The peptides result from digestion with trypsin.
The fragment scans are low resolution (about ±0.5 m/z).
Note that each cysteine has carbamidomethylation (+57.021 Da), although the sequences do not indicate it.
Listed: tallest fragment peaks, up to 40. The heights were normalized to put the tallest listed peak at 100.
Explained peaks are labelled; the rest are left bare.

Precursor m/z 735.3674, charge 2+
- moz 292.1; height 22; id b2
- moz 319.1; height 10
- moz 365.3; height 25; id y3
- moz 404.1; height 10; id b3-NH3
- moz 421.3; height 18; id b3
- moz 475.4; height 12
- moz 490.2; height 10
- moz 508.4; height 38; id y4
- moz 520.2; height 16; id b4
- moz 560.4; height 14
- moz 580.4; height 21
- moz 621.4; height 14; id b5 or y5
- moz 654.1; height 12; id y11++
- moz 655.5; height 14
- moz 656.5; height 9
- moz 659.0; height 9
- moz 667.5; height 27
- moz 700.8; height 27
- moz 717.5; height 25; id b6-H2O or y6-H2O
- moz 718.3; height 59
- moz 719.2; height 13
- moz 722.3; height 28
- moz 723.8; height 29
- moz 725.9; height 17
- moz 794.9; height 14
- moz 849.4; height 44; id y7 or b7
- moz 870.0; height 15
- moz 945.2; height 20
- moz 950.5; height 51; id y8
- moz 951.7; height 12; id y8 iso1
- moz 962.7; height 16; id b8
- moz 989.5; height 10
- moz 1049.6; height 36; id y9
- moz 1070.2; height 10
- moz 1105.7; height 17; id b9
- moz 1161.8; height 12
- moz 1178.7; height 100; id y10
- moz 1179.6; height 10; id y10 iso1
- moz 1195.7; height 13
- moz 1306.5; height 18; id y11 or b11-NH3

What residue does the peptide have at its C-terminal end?
Lysine [K].

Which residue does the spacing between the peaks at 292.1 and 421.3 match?
Observed 129.2, residue mass 129.0, matched to glutamate (E).

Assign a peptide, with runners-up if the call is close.
YQEVTNNLE[Methyl]FAK
Confidence: fairly confident, 90%

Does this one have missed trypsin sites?
No site was missed.

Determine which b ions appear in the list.
b2, b3, b4, b8 and b9.

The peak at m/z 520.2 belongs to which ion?
The m/z 520.2 peak is b4, meaning the first 4 residues (YQEV), charge 1+.